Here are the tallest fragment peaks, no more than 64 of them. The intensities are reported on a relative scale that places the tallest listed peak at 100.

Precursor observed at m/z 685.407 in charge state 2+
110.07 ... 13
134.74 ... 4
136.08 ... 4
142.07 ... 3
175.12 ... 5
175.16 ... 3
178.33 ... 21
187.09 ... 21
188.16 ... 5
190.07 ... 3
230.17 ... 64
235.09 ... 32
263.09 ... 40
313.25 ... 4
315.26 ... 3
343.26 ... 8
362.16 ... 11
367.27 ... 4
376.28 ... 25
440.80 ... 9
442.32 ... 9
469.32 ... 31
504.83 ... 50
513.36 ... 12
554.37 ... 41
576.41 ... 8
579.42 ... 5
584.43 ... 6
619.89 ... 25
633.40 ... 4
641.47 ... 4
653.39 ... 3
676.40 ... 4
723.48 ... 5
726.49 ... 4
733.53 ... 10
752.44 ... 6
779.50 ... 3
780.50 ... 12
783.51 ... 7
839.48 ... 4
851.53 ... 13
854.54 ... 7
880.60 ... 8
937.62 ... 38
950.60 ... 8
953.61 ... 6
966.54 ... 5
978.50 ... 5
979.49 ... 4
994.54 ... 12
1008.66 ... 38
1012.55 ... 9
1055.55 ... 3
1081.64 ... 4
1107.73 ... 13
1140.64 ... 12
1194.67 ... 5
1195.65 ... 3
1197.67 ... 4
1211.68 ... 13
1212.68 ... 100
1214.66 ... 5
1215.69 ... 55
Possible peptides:
  MMVAGFK(tmt)K(tmt) | 0.99
Formula: C57[13C]8H110N12[15N]2O13S2
Monoisotopic mass: 1368.8027 Da
Explained intensity: 49%
Cleavages seen: 7 of 7
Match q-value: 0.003
From protein: Heterogeneous nuclear ribonucleoprotein U (HNRNPU, Q00839)
Residues: 537-544
Peaks accounted for:
intact tag: 230.17
a2: 235.09
b2: 263.09
b3: 362.16
y1: 376.28
y4^2+: 469.32
y5^2+: 504.83
y6^2+: 554.37
y7^2+: 619.89
int AGFK(tmt): 633.40
parent-H2O^2+: 676.40
y2: 733.53
y3: 880.60
y4: 937.62
b7: 994.54
y5: 1008.66
y6: 1107.73

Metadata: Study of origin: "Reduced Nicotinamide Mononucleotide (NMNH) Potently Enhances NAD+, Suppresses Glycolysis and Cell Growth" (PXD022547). Sample: Homo sapiens. Experimental condition: material: cultured cells. Proteolysis was carried out with trypsin. For these measurements the instrument was Orbitrap Fusion Lumos and fragmentation was done by HCD.